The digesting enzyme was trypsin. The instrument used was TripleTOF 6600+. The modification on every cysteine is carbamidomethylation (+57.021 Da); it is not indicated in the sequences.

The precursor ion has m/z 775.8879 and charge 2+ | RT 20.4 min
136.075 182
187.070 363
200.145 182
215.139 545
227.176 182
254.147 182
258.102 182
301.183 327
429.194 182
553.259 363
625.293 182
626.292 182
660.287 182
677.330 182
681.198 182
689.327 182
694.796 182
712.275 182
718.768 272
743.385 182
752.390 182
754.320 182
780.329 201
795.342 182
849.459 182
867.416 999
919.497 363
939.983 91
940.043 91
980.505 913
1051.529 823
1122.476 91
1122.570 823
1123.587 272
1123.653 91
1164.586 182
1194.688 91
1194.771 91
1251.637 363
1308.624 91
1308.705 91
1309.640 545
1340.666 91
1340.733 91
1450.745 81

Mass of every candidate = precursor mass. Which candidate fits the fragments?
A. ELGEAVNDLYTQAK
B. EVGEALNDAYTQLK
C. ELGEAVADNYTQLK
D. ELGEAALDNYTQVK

Answer: D

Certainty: confident, 99%
Assigned peaks: 136.08 (Y immonium), 187.07 (int. GE), 215.14 (a2+), 429.19 (b4+), 553.26 (b6-H2O+), 752.39 (y6+), 867.42 (y7+), 980.51 (y8+), 1051.53 (y9+), 1122.57 (y10+), 1251.64 (y11+), 1308.62 (y12+)